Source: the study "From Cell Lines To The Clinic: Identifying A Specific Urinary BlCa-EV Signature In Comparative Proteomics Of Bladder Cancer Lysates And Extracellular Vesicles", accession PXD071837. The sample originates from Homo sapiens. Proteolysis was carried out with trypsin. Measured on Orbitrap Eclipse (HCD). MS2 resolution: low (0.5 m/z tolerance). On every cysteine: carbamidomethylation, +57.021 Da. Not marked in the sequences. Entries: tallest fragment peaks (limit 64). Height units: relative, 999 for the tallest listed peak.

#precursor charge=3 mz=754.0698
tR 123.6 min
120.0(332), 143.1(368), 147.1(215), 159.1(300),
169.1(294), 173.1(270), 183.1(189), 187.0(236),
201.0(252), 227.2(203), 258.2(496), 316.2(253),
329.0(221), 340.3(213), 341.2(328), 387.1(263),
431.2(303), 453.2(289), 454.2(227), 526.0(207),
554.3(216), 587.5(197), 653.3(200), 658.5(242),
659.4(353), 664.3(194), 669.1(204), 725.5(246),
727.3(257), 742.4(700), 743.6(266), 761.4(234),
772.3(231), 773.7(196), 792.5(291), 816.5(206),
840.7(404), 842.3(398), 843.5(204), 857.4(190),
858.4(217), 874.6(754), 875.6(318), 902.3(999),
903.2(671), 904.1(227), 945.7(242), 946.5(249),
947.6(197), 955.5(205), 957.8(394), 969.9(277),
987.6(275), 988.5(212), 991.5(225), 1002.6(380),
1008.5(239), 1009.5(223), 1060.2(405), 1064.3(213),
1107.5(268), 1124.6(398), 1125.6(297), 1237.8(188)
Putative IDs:
1) VEGFASQPEAALRIHATHLGR (0.50)
Precursor neutral mass: 2259.188 Da
Labelled peaks: Imm-F at 120.0 | y3++ at 173.1 | a2 at 201.0 | a3 at 258.2 | y10++ at 587.5 | y12++ at 658.5 | y18+++ at 659.4 | b8 at 816.5